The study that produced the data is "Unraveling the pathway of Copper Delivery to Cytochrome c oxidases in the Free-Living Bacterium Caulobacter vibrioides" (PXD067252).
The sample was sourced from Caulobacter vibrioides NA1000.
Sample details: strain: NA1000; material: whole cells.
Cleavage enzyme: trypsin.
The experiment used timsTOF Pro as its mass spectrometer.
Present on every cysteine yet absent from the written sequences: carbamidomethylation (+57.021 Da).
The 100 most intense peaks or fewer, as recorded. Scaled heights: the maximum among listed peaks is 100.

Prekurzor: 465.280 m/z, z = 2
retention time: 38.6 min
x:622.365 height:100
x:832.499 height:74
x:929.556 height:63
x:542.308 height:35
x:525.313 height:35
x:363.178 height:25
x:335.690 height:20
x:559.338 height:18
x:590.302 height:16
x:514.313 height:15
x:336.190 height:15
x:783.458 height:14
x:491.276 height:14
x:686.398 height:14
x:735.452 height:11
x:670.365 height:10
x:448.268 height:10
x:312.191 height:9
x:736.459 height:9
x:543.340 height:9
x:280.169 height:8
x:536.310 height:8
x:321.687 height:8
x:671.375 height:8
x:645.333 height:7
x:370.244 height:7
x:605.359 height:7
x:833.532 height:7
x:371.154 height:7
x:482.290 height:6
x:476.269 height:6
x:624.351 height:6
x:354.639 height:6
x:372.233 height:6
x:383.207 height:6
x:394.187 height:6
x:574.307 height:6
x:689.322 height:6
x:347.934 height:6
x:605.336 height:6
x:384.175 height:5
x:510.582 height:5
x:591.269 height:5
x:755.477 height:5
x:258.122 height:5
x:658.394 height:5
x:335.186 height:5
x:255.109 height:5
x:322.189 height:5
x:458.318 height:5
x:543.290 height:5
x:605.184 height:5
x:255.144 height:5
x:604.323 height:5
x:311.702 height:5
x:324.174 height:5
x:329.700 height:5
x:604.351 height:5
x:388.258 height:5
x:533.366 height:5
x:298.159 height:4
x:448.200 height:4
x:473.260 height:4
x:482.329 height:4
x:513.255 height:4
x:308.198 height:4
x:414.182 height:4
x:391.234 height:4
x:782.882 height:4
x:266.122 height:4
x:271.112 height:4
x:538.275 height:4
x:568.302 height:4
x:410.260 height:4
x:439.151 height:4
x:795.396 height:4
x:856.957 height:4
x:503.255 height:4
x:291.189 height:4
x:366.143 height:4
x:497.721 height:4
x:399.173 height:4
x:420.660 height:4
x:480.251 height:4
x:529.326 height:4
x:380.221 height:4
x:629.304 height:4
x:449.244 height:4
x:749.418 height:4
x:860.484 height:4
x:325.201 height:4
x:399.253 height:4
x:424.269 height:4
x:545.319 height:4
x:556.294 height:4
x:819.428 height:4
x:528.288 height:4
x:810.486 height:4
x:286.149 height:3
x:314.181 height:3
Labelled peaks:
mz,ion
388.258,y3
525.313,y4
622.365,y5
735.452,y6
832.499,y7
308.198,b3
542.308,b5
670.365,b6
335.690,b6 2+
783.458,b7
370.244,y3-H2O
605.336,y5-NH3
514.313,a5
929.556,parent
363.178,int PHQ
686.398,int PLPHQL
336.190,b6 2+ 13C
671.375,b6 13C
736.459,y6 13C
Potential peptides:
1) PPLPHQLK: near certain
Monoisotopic mass: 928.5494 Da | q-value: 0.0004 | Species: Caulobacter vibrioides | Precursor neutral mass: 928.545 Da | Termini: one end was not made by the enzyme